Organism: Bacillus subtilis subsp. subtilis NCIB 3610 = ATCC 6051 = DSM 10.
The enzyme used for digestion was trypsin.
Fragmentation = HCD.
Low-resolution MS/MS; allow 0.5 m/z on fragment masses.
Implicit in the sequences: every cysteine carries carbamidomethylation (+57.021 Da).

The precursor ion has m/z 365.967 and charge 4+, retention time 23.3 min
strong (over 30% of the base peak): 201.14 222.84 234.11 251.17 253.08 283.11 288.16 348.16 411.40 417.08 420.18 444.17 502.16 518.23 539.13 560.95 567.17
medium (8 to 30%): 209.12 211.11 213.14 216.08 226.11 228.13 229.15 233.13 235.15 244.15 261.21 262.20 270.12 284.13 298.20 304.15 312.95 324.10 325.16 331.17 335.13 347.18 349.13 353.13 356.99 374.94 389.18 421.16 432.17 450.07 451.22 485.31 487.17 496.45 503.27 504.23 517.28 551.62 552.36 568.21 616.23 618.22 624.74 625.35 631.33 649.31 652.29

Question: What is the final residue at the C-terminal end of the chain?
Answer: Arginine, i.e. R.

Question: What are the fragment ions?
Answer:
| m/z | ion |
|---|---|
| 288.16 | y2 +IR |
| 451.22 | y3 +Y |
| 649.31 | y4 +K(but) |
| 374.94 | y5++ +V |
| 496.45 | y7++ +EN |
| 560.95 | y8++ +E |
| 417.08 | y9+++ +K |
| 213.14 | b2 +LV |

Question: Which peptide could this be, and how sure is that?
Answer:
#1 LVKEENVK(but)YIR: highly likely